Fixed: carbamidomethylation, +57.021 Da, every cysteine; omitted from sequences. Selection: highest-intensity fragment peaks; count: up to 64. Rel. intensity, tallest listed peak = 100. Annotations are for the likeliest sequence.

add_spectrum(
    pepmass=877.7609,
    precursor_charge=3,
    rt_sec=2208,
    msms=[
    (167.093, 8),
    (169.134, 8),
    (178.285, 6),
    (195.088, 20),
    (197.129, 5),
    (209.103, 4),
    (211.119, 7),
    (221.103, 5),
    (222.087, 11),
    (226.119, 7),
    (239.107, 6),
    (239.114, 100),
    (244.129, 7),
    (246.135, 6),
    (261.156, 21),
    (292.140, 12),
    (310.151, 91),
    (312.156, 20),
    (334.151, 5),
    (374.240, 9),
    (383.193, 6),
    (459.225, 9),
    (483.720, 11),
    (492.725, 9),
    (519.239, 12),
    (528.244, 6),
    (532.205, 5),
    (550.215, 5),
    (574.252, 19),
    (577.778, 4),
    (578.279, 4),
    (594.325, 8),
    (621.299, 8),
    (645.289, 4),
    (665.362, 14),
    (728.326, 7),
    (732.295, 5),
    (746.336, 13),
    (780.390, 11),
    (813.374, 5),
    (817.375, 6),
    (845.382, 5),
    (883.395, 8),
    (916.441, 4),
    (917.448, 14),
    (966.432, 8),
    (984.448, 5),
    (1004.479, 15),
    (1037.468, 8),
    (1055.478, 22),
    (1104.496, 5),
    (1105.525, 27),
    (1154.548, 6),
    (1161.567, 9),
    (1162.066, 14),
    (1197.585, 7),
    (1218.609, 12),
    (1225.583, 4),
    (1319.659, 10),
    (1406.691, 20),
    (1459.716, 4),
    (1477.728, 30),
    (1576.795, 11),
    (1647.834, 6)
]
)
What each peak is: {"y2 +NK": 261.16, "y3 +I": 374.24, "y5 +GY": 594.33, "y6 +A": 665.36, "y7 +D": 780.39, "y8 +H": 917.45, "y8++": 459.23, "y9 +S": 1004.48, "y10 +T": 1105.53, "y11 +I": 1218.61, "y12 +T": 1319.66, "y13 +S": 1406.69, "y14 +A": 1477.73, "y15 +V": 1576.80, "y16 +A": 1647.83, "y22++": 1161.57, "b2 +TH": 239.11, "b3 +A": 310.15, "b6 +PVD": 621.30, "b8 +FD": 883.40, "b9 +T": 984.45, "b9++": 492.73, "b10 +A": 1055.48, "b10++": 528.24, "b11 +V": 1154.55, "b11++": 577.78, "b12 +A": 1225.58, "y2-NH3": 244.13, "y14-H2O": 1459.72, "b2-H2O": 221.10, "b3-H2O": 292.14, "b9-H2O": 966.43, "b9-H2O++": 483.72, "b10-H2O": 1037.47, "b10-H2O++": 519.24, "a2": 211.12, "a12": 1197.59, "internal-PV-CO": 169.13, "internal-PV": 197.13, "internal-HA": 209.10, "internal-PVD": 312.16, "internal-APVD": 383.19, "internal-PVDFD": 574.25, "b11++ isotope": 578.28, "y22++ isotope": 1162.07}
Top hit: THAPVDFDTAVASTITSHDAGYINK
Match confidence: 0.99
PTMs: none; Elemental formula: C115H175N31O40; Mass error: -0.1 ppm; Share of listed intensity explained: 83%; Bonds covered: 18 of 24; Protein match: Formate acetyltransferase 1 (pflB, P09373); Observed mass: 2630.261 Da; Order not shown by the fragments: T1-H2, P4-D6, F7-D8, G21-Y22, N24-K25

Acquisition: Sample species: Escherichia coli. Digested with trypsin. The mass spectrometer used for acquisition was Orbitrap Fusion Lumos.